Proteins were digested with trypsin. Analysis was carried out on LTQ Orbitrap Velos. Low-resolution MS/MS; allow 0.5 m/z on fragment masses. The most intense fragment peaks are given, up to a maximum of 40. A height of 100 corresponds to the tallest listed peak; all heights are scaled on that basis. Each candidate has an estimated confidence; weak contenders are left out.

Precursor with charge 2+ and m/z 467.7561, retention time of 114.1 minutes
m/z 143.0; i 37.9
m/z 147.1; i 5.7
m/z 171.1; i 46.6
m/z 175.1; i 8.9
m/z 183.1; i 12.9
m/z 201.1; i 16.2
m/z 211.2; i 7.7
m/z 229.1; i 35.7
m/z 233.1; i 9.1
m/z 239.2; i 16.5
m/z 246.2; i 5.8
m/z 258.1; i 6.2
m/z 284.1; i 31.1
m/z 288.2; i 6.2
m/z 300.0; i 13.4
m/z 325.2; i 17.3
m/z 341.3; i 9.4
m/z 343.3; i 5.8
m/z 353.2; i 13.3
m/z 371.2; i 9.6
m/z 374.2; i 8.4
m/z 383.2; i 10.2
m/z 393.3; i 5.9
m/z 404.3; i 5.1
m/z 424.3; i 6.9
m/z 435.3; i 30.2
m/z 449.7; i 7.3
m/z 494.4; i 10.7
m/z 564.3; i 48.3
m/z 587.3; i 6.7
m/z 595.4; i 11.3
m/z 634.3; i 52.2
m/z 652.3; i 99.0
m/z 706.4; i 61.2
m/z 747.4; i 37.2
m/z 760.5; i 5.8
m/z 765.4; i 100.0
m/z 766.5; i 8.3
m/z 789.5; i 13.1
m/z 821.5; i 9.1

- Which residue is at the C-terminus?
  Arginine, R.

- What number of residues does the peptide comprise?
  Its length is 8 residues.

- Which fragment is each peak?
  y1 at 175.1, a2 at 201.1, b2-H2O at 211.2, b2 at 229.1, y2 at 288.2, b3 at 300.0, a4 at 343.3, b4-H2O at 353.2, b4 at 371.2, y3 at 435.3, y4 at 564.3, y6 at 706.4, b7 at 760.5, y7 at 821.5

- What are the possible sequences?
  LDAAEFIR (very high, 99%)

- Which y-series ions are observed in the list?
  y1, y2, y3, y4, y6 and y7.